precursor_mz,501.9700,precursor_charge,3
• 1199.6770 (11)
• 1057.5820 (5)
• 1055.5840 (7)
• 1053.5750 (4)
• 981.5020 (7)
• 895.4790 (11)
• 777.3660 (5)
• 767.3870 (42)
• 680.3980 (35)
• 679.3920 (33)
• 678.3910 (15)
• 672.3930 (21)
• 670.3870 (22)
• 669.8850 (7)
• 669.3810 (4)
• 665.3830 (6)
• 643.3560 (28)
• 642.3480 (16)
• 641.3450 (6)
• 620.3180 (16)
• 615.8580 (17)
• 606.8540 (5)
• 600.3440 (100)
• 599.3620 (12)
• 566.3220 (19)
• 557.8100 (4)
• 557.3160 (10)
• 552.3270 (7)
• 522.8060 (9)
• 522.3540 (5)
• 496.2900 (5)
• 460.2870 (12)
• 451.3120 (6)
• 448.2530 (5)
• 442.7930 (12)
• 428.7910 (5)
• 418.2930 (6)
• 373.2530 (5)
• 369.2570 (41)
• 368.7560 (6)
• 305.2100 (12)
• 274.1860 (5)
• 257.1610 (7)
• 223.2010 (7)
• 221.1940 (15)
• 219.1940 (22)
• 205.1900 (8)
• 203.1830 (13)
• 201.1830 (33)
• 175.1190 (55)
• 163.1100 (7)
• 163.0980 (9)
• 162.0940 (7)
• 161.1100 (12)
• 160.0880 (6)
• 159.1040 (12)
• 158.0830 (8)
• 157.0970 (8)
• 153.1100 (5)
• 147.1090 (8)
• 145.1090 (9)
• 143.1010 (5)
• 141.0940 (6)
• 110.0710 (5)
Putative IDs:
1. [+304.2054]-K[+304.2054]FC[+57.0215]SVVR, 99%
Modified residues: an iTRAQ 8-plex tag on the N-terminus, an iTRAQ 8-plex tag on K1 and carbamidomethylation on C3 | Mass error: +1.9 ppm | Protein match: 60S ribosomal protein L3 (PHATR_13361, B5Y405) | Taxon: Phaeodactylum tricornutum | Observed mass: 1502.888 Da
Fragment ions:
• 1199.6770 (11) ?
• 1057.5820 (5) ?
• 1055.5840 (7) ?
• 1053.5750 (4) ?
• 981.5020 (7) ?
• 895.4790 (11) ?
• 777.3660 (5) ?
• 767.3870 (42) y6
• 680.3980 (35) ?
• 679.3920 (33) ?
• 678.3910 (15) ?
• 672.3930 (21) ?
• 670.3870 (22) ?
• 669.8850 (7) ?
• 669.3810 (4) ?
• 665.3830 (6) b6++
• 643.3560 (28) ?
• 642.3480 (16) ?
• 641.3450 (6) ?
• 620.3180 (16) y5
• 615.8580 (17) b5++
• 606.8540 (5) b5-H2O++
• 600.3440 (100) ?
• 599.3620 (12) ?
• 566.3220 (19) b4++
• 557.8100 (4) b4-NH3++
• 557.3160 (10) b4-H2O++
• 552.3270 (7) ?
• 522.8060 (9) b3++
• 522.3540 (5) ?
• 496.2900 (5) parent-NH3+++
• 460.2870 (12) y4
• 451.3120 (6) ?
• 448.2530 (5) ?
• 442.7930 (12) b2++
• 428.7910 (5) ?
• 418.2930 (6) ?
• 373.2530 (5) y3
• 369.2570 (41) b1++
• 368.7560 (6) ?
• 305.2100 (12) tag ion
• 274.1860 (5) y2
• 257.1610 (7) y2-NH3
• 223.2010 (7) ?
• 221.1940 (15) ?
• 219.1940 (22) ?
• 205.1900 (8) ?
• 203.1830 (13) ?
• 201.1830 (33) ?
• 175.1190 (55) y1
• 163.1100 (7) ?
• 163.0980 (9) ?
• 162.0940 (7) ?
• 161.1100 (12) ?
• 160.0880 (6) ?
• 159.1040 (12) ?
• 158.0830 (8) ?
• 157.0970 (8) ?
• 153.1100 (5) ?
• 147.1090 (8) ?
• 145.1090 (9) ?
• 143.1010 (5) ?
• 141.0940 (6) ?
• 110.0710 (5) ?

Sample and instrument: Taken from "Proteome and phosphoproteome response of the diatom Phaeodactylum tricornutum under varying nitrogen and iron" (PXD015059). Taxon: Phaeodactylum tricornutum. Conditions of this sample: material: cells. Digestion was done with trypsin. These spectra were measured on LTQ Orbitrap Velos.